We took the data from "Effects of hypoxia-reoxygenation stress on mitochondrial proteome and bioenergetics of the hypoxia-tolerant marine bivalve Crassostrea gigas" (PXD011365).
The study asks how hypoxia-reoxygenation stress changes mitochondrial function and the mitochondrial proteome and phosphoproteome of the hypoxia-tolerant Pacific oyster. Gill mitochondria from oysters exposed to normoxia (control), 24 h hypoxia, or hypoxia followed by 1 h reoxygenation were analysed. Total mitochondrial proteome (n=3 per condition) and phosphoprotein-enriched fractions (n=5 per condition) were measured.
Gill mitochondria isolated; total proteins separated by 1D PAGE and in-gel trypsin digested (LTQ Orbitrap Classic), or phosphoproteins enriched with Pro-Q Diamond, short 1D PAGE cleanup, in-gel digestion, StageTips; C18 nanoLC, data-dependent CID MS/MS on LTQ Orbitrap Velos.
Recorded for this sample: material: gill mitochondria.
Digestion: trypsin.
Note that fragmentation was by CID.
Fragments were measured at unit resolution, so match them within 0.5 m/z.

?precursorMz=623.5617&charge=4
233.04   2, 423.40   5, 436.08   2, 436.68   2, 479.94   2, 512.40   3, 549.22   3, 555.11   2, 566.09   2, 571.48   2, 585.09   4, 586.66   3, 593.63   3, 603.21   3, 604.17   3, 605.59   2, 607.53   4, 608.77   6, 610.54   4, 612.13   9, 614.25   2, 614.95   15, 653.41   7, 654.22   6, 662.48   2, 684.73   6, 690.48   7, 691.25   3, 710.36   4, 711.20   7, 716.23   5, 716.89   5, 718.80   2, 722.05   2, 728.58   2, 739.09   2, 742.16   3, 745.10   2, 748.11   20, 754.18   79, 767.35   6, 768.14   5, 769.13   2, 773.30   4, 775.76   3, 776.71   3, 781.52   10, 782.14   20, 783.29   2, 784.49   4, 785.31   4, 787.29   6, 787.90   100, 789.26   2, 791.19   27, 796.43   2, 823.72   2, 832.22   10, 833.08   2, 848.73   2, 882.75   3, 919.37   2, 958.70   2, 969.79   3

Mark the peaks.
- 423.40: y3
- 662.48: b11²⁺
- 748.11: y18-H2O³⁺ or y18-NH3³⁺
- 754.18: y18³⁺
- 767.35: y12²⁺
- 781.52: y19-H2O³⁺
- 784.49: b13²⁺
- 832.22: y13²⁺

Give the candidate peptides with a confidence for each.
  MTIREPTELDHLMKEEDYLK (99%)

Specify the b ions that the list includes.
b11 and b13.